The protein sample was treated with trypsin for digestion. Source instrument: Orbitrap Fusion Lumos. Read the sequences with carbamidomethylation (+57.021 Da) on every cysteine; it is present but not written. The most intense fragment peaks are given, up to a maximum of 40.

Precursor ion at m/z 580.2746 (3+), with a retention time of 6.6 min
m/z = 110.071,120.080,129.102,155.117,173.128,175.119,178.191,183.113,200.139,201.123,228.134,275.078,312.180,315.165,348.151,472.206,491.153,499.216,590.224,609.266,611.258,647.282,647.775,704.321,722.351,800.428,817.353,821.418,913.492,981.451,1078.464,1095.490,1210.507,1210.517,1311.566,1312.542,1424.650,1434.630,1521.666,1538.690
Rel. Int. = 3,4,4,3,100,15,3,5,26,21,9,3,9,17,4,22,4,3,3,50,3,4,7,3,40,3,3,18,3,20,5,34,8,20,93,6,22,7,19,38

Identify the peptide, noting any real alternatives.
SLNITDNCVIHCHR
How sure: 0.99
Alternatives: none

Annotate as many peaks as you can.
175.12 -> y1, 312.18 -> y2, 472.21 -> y3, 609.27 -> y4, 722.35 -> y5, 821.42 -> y6, 981.45 -> y7, 1095.49 -> y8, 1210.52 -> y9, 1311.57 -> y10, 1424.65 -> y11, 1538.69 -> y12, 201.12 -> b2, 315.17 -> b3, 1078.46 -> y8-NH3, 647.28 -> y10-H2O^2, 647.78 -> y10-NH3^2, 704.32 -> y11-NH3^2, 1521.67 -> y12-NH3, 183.11 -> b2-H2O, 173.13 -> a2, 200.14 -> LN-CO internal, 228.13 -> LN internal, 275.08 -> NC internal, 491.15 -> TDNC internal, 110.07 -> immonium H

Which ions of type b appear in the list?
b2 and b3.

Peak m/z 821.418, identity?
Peak m/z 821.418 -> y6: the last 6 residues (VIHCHR), charge 1+.

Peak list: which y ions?
y1, y2, y3, y4, y5, y6, y7, y8, y9, y10, y11 and y12.

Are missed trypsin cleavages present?
Count: 0.